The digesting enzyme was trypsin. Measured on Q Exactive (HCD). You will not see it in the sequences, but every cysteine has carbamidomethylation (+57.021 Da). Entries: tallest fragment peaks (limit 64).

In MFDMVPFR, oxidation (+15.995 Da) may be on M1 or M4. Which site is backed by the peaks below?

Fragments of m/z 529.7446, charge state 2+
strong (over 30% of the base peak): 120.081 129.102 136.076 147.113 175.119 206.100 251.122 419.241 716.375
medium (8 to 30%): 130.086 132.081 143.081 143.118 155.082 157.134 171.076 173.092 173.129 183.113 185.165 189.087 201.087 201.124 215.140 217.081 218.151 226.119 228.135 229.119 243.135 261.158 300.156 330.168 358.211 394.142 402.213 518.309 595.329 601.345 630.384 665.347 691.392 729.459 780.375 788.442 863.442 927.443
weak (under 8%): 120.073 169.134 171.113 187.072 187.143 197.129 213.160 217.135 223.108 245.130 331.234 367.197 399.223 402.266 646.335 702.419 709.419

Localization to M4 is in line with b3 at 394.142, y5 at 665.347 and y6 at 780.375; localization to M1 is not. Site = M4; peptide = MFDM[+15.9949]VPFR.

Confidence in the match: almost certain, 99%
Labelled peaks:
175.12	y1
419.24	y3
518.31	y4
665.35	y5
780.38	y6
927.44	y7
394.14	b3
402.21	y3-NH3
601.35	y5-CH4SO
716.38	y6-CH4SO
863.44	y7-CH4SO
251.12	a2
120.08	immonium F